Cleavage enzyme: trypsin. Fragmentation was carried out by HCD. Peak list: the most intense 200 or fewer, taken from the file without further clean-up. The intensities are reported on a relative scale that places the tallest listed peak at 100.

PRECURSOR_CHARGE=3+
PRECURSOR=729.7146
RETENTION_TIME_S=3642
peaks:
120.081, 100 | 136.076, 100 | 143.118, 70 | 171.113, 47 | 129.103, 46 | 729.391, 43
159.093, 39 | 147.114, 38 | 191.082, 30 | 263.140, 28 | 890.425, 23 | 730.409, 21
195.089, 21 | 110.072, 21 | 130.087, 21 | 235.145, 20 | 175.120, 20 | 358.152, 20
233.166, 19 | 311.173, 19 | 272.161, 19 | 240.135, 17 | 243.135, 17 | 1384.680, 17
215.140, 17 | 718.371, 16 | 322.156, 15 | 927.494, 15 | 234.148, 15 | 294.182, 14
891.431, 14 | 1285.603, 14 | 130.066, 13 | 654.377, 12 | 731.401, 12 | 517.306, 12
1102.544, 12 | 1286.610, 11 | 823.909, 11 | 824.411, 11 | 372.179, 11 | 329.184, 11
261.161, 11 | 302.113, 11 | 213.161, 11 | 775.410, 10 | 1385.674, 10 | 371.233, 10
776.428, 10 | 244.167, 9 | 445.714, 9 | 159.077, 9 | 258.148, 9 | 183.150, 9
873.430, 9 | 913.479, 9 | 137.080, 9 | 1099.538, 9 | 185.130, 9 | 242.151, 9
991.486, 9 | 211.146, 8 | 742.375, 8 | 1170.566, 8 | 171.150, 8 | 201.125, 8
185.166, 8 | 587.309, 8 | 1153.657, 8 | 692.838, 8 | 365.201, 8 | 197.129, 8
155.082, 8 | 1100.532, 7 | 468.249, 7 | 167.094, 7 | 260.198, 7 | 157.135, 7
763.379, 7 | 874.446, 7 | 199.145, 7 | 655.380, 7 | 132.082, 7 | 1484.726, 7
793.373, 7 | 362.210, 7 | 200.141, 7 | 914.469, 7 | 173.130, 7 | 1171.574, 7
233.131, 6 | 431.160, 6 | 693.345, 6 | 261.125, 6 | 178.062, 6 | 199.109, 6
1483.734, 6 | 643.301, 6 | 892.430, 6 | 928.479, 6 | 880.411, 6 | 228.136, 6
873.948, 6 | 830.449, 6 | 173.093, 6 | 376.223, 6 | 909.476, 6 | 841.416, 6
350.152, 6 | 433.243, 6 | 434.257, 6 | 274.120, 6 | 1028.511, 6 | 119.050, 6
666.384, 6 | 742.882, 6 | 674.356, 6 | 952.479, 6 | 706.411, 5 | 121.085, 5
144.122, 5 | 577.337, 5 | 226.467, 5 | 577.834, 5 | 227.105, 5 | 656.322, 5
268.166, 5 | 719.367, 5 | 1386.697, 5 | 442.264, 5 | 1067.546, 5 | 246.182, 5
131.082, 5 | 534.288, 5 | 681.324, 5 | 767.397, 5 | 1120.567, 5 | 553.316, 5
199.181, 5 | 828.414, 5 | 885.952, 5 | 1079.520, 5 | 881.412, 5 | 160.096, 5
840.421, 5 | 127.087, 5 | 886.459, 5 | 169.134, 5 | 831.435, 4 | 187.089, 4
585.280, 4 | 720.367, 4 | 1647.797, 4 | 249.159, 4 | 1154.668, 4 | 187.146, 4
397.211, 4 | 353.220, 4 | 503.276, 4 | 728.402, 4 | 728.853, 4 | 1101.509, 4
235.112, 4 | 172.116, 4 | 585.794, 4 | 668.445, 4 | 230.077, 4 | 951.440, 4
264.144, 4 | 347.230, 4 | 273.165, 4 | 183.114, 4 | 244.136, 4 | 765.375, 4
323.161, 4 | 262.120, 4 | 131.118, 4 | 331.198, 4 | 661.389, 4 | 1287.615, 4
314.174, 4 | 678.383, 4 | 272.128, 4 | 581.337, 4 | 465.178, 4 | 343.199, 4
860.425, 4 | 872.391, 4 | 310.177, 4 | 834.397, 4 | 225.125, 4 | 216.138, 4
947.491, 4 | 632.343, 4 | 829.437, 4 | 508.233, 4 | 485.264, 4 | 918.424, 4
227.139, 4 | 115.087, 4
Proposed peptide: AVSAIVYVVDAADHDNLSISK (99%)
Mods: none; Calculated mass: 2186.1219 Da; Precursor mass error: +0.0 ppm; Explained intensity: 35%; Measured neutral mass: 2186.122 Da
Fragment annotation: Imm-Y at 136.076 | a2 at 143.118 | b2 at 171.113 | y1-H2O at 129.103 | y1 at 147.114 | Imm-H at 110.072 | y1-NH3 at 130.087 | b4-H2O at 311.173 | SAI internal at 272.161 | b3-H2O at 240.135 | y13 at 1384.680 | y2 at 234.148 | y12 at 1285.603 | y12 isotope at 1286.610 | y15++ at 823.909 | y15++ isotope at 824.411 | b4 at 329.184 | y13 isotope at 1385.674 | y7 at 776.428 | b3 at 258.148 | y16++ at 873.430 | y8 at 913.479 | Imm-Y isotope at 137.080 | y10 at 1099.538 | y14++ at 742.375 | y11 at 1170.566 | y13++ at 692.838 | y14 isotope at 1484.726 | VYV internal at 362.210 | y11 isotope at 1171.574 | y13++ isotope at 693.345 | y14 at 1483.734 | y12++ at 643.301 | IVY internal at 376.223 | y4 at 434.257 | y9 at 1028.511 | y14++ isotope at 742.882 | a2 isotope at 144.122 | b5 at 442.264 | b2 isotope at 172.116 | y11++ at 585.794 | y3 at 347.230 | SAI internal isotope at 273.165 | y6++ at 331.198 | y6 at 661.389 | y12 2nd isotope at 1287.615 | VVD internal at 314.174 | y2-H2O at 216.138